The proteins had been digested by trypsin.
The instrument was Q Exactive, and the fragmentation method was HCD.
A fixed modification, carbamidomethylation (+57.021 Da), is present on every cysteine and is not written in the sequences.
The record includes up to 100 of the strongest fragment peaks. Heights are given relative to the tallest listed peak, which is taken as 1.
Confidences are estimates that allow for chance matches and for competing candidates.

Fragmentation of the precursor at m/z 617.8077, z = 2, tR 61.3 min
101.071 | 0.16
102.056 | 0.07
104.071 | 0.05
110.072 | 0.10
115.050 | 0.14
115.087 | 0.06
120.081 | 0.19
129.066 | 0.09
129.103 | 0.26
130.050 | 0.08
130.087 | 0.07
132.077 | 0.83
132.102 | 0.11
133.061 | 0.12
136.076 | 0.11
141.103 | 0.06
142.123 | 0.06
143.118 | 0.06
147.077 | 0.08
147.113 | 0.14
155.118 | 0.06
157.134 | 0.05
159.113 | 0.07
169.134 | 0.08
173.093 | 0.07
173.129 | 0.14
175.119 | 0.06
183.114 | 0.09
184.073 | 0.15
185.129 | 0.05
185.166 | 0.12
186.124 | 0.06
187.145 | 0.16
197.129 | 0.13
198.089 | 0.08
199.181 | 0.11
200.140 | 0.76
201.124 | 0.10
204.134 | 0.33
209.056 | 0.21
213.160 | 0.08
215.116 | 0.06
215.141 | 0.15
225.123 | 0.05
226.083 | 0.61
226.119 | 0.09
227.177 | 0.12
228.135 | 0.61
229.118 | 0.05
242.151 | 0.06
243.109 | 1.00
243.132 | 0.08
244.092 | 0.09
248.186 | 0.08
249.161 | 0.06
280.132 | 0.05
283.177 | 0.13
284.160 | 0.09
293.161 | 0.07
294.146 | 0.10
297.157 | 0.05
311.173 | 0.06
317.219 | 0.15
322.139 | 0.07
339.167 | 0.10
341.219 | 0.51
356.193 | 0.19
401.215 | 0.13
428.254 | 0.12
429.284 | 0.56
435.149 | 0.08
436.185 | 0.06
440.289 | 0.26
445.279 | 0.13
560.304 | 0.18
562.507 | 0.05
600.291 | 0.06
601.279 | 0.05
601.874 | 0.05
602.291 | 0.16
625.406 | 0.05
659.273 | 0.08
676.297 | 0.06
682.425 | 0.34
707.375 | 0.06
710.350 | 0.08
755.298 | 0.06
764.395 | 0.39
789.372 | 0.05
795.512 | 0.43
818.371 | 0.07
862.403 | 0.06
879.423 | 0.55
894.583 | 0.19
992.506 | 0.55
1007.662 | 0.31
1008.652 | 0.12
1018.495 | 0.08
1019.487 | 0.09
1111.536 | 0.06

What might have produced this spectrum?
1. NQLDGFDQLGK (99%)

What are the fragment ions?
ion	m/z
b2	243.109
b2-NH3	226.083
y8	879.423
y9	992.506
y7	764.395
y2	204.134
y1-H2O	129.103
imm. F	120.081
b3	356.193
y5	560.304
imm. Q	101.071
y3	317.219
y1	147.113
y4	445.279
y4-NH3	428.254
b3-NH3	339.167
DGFD internal	435.149
y1-NH3	130.087
y2-H2O	186.124
a2	215.116
y6	707.375
y8-NH3	862.403

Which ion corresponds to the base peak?
m/z 243.109 represents b2, namely the first 2 residues (NQ), charge 1+.

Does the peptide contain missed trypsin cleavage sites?
No site was missed.

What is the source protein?
AAA+ ATPase domain-containing protein (AXG93_2550s1050, A0A176VLC5), residues 316 to 326 (not unique: other genes encoding it, 1).

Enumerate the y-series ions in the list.
y1, y2, y3, y4, y5, y6, y7, y8 and y9.